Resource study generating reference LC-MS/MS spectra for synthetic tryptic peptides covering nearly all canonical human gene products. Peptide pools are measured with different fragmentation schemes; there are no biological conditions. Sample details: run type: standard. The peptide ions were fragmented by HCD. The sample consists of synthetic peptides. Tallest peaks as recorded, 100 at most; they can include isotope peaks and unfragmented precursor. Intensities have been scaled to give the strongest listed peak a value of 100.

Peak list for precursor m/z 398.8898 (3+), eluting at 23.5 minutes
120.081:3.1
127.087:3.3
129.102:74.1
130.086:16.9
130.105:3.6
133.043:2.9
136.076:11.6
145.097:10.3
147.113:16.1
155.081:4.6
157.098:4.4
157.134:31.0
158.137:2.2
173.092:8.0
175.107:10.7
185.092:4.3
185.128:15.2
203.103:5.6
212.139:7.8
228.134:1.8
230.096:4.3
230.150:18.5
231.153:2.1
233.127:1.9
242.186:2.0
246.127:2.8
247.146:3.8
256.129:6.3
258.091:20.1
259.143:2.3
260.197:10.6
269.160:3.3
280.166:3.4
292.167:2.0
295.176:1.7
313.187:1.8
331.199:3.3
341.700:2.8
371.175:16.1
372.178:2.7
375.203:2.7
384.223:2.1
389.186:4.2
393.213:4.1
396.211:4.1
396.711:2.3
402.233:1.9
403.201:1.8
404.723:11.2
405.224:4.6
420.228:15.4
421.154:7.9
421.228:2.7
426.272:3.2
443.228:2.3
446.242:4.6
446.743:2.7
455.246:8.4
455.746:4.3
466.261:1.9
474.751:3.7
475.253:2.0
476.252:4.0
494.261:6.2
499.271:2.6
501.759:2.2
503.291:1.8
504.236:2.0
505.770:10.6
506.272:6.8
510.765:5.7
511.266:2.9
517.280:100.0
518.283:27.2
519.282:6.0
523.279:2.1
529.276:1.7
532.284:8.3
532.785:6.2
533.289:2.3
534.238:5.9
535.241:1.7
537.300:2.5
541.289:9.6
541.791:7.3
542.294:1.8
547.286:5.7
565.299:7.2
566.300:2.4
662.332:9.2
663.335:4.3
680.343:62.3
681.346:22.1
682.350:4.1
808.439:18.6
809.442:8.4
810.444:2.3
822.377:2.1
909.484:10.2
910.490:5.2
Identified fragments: {"129.102": "y1-H2O", "130.086": "y1-NH3", "130.105": "y1-H2O M+1", "133.043": "immonium C(cam)", "136.076": "immonium Y", "145.097": "int. AT-CO", "147.113": "y1", "155.081": "int. AT-H2O", "157.134": "a2", "158.137": "a2 M+1", "173.092": "int. AT", "175.107": "int. TT-CO", "185.092": "int. TT-H2O", "185.128": "b2", "203.103": "int. TT", "212.139": "int. TK-H2O", "230.096": "int. PC(+57.02)-CO", "230.150": "int. TK", "231.153": "int. TK M+1", "242.186": "y2-H2O", "258.091": "int. PC(+57.02)", "259.143": "y4 2+", "260.197": "y2", "292.167": "int. KY", "313.187": "int. TTK-H2O", "331.199": "int. TTK", "371.175": "int. PC(+57.02)L", "372.178": "int. PC(+57.02)L M+1", "393.213": "parent-NH3 3+", "396.211": "y6-NH3 2+", "396.711": "y6-NH3 2+ M+1", "402.233": "int. ATTK", "403.201": "y3-NH3", "404.723": "y6 2+", "405.224": "y6 2+ M+1", "420.228": "y3", "421.154": "int. YPC(+57.02)", "421.228": "y3 M+1", "446.242": "y7-H2O 2+", "446.743": "y7-H2O 2+ M+1", "455.246": "y7 2+", "455.746": "y7 2+ M+1", "494.261": "int. TTKY", "499.271": "y4-H2O", "505.770": "y8 2+", "506.272": "y8 2+ M+1", "517.280": "y4", "518.283": "y4 M+1", "519.282": "y4 M+2", "532.284": "y9-H2O 2+", "532.785": "y9-H2O 2+ M+1", "533.289": "y9-H2O 2+ M+2", "534.238": "int. YPC(+57.02)L", "535.241": "int. YPC(+57.02)L M+1", "541.289": "y9 2+", "541.791": "y9 2+ M+1", "542.294": "y9 2+ M+2", "680.343": "y5", "681.346": "y5 M+1", "682.350": "y5 M+2", "808.439": "y6", "809.442": "y6 M+1", "810.444": "y6 M+2", "909.484": "y7", "910.490": "y7 M+1"}
Assignment: IATTKYPC(+57.02)LK
Confidence: confident
Modifications: carbamidomethylation on C8; Molecular formula: C54H91N13O15S; Precursor mass error: -0.2 ppm; Precursor neutral mass: 1193.648 Da